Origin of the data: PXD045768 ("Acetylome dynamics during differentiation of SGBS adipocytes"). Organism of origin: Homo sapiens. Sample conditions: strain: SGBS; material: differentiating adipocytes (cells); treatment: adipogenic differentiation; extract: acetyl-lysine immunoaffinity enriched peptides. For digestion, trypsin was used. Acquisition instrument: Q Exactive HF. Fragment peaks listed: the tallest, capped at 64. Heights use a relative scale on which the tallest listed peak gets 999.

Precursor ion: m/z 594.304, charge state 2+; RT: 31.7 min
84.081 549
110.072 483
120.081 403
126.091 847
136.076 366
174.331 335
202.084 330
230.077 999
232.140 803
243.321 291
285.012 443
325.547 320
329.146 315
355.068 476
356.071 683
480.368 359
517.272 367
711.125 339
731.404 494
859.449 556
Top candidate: NDVQTLK[+42.0106]DGR - firm, 99%
PTMs: acetylation on K7
Molecular formula: C48H82N16O19
Share of listed intensity explained: 43%
From protein: Plectin (PLEC, Q15149)
Position in protein: 591-600
Neutral mass: 1186.593 Da
Peak labels:
126.09: immonium K(ac)-17
202.08: a2
230.08: b2
232.14: y2
329.15: b3
517.27: y4
731.40: y6